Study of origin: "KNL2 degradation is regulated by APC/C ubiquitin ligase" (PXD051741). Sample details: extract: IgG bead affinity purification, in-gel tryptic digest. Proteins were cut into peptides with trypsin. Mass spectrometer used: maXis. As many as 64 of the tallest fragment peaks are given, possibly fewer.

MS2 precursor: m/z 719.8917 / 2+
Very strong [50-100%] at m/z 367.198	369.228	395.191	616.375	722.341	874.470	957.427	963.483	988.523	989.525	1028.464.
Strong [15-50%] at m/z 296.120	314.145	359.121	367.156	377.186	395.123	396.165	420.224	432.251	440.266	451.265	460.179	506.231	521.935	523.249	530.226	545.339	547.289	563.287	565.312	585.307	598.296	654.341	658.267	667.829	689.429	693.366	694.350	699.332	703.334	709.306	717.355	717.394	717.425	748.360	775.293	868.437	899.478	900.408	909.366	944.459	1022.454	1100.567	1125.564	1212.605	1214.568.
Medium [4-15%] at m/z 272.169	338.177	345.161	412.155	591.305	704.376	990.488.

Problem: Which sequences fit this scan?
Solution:
#1 LLSHNGSNAIGSLR 0.99

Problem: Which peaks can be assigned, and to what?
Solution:
* 432.251 = y4
* 545.339 = y5
* 616.375 = y6
* 874.470 = y9
* 988.523 = y10
* 1125.564 = y11
* 563.287 = y11²⁺
* 1212.605 = y12
* 451.265 = b4
* 565.312 = b5
* 598.296 = y12-NH3²⁺
* 654.341 = y13-H2O²⁺
* 547.289 = b5-H2O
* 989.525 = b10-H2O
* 990.488 = b10-NH3
Looks chimeric with: EPSVAGEESDAPPR, 2+, precursor 720.83. Ions: y2 272.169, y8 900.408, y9 957.427, y10 1028.464, y12 1214.568